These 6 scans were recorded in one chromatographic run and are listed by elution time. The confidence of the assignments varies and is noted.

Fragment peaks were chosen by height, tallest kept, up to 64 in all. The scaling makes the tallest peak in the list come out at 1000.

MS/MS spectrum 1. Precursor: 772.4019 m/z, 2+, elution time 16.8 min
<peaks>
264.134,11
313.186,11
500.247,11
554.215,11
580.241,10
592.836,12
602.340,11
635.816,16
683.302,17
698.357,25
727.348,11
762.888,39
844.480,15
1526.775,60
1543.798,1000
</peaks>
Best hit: KAANDEAKQYLHR (60%); else another sequence or form (40%)
Peaks accounted for:
1543.798	precursor
683.302	b7-NH3
844.480	y6
500.247	b5

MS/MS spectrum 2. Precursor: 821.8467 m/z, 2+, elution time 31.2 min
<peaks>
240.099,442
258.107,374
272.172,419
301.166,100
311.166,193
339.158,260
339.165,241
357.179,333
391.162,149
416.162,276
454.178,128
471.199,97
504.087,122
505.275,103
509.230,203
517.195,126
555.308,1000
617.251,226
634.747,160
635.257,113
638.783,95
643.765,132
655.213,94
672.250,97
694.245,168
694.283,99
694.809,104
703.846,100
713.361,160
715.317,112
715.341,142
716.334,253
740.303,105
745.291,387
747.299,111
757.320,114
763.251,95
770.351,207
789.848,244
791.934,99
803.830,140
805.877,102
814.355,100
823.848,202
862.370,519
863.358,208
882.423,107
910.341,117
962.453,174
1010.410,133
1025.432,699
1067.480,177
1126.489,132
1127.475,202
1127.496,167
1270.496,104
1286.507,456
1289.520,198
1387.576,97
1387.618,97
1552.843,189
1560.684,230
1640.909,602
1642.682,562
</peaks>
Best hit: EQVC[Carbamidomethyl]TYM[Oxidation]C[Carbamidomethyl]PWPR (99%)
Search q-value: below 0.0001
Peaks accounted for:
555.308	y4
1025.432	y7
1642.682	precursor
862.370	y6
1286.507	y9
240.099	b2-H2O
272.172	y2
258.107	b2
357.179	b3
789.848	precursor-CH4SO++
339.165	b3-H2O
1127.496	y8 13C
634.747	y9-H2O++
715.341	y5
643.765	y9++
1126.489	y8
910.341	b7-H2O
757.320	y11++
635.257	y9-NH3++

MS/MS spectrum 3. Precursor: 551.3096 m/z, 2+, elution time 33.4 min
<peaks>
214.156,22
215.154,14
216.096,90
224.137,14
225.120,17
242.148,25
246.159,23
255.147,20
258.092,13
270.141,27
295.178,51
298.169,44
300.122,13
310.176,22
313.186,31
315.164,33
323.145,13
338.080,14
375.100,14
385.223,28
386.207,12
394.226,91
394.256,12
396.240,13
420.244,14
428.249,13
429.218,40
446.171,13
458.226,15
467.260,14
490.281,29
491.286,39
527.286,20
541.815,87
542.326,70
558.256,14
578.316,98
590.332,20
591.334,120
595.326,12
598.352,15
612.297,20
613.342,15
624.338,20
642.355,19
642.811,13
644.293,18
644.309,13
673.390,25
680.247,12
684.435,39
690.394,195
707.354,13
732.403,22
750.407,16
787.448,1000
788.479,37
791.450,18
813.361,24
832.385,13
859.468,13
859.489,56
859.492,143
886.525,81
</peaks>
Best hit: TNVPVTMLAR (99%)
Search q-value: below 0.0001
Peaks accounted for:
787.448	y7
690.394	y6
591.334	y5
394.226	y7++
216.096	b2
886.525	y8
429.218	int(PVTM)
315.164	b3
490.281	y4
385.223	y7-H2O++
246.159	y2

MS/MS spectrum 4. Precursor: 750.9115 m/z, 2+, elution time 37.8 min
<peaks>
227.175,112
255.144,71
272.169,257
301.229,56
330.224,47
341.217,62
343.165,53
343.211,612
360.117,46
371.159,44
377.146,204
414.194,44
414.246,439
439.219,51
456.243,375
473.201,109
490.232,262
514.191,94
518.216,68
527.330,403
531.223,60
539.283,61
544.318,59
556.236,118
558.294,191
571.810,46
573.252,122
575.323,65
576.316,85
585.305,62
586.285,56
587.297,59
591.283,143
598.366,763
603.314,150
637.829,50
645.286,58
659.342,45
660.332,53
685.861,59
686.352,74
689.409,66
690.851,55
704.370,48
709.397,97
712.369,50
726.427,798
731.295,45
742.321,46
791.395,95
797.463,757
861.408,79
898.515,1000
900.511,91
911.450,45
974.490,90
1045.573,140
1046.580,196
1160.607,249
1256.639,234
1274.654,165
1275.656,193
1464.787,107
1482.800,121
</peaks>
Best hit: LINDFTAQALAAPR (99%)
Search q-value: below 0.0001
Peaks accounted for:
898.515	y9
726.427	y7
598.366	y6
797.463	y8
343.211	y3
414.246	y4
527.330	y5
456.243	b4
490.232	int(INDF)
272.169	y2
1160.607	y11
1256.639	y12-H2O
377.146	int(NDF)
1275.656	y12 13C
1274.654	y12
603.314	b5
1045.573	y10
227.175	b2
709.397	y7-NH3
974.490	b9
686.352	b6-H2O
255.144	y2-NH3
575.323	a5
585.305	b5-H2O
341.217	b3
685.861	y13-NH3++
586.285	b5-NH3
439.219	b4-NH3
637.829	y12++
704.370	b6
571.810	y11-H2O++

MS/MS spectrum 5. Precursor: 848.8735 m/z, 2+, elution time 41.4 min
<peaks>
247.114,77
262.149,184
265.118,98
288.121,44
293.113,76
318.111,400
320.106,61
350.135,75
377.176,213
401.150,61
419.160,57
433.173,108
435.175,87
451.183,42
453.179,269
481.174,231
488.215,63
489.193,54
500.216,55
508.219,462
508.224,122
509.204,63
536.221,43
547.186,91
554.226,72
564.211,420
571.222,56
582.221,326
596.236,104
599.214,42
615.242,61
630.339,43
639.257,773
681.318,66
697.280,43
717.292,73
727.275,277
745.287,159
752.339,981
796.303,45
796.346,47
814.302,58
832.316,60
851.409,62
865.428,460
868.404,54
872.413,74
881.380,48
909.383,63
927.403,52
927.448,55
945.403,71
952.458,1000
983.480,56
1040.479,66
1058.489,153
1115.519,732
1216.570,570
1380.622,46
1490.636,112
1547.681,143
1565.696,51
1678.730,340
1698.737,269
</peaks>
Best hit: MGEYTYSLLMMDSR (99%)
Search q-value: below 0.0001
Peaks accounted for:
952.458	y8
752.339	y6
639.257	y5
1115.519	y9
1216.570	y10
508.219	y4
865.428	y7
564.211	b5-H2O
318.111	b3
582.221	b5
727.275	b6-H2O
453.179	a4
481.174	b4
377.176	y3
262.149	y2
745.287	b6
1058.489	b9
1547.681	y13-H2O
265.118	int(YT)
293.113	int(EY)
350.135	int(GEY)
717.292	a6
554.226	a5
945.403	b8
1040.479	b9-H2O
681.318	y11-H2O++
832.316	b7
814.302	b7-H2O
1565.696	y13
451.183	int(GEYT)

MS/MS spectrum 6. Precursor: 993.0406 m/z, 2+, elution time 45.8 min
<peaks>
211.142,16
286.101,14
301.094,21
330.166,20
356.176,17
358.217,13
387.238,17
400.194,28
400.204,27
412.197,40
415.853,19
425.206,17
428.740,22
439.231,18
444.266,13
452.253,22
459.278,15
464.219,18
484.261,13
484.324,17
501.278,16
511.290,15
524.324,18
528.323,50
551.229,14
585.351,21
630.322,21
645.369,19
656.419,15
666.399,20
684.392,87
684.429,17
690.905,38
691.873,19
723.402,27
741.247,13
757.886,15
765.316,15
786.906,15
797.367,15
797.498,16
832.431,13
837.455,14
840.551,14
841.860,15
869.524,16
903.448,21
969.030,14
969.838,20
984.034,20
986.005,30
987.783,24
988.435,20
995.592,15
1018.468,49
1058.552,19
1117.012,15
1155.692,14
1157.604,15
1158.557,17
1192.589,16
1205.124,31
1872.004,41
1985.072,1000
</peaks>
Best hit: LPIGFGVLAVDEEAQALSR (90%)
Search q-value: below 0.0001
Peaks accounted for:
1985.072	precursor
528.323	b5
1018.468	y9
1872.004	y18
585.351	b6
903.448	y8
666.399	b7-H2O
984.034	precursor-H2O++
645.369	y6
691.873	y13-H2O++
211.142	b2
797.498	b8

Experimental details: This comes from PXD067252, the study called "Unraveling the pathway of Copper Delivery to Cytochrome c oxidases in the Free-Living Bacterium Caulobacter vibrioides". This sample is of Caulobacter vibrioides NA1000 origin. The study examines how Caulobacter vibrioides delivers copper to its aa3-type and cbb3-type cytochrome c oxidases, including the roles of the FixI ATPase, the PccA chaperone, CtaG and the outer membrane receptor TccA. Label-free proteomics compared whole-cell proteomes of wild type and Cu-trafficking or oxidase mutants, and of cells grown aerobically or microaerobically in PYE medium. Experimental condition: strain: NA1000; material: whole cells. Digestion enzyme: trypsin. Instrument: timsTOF Pro.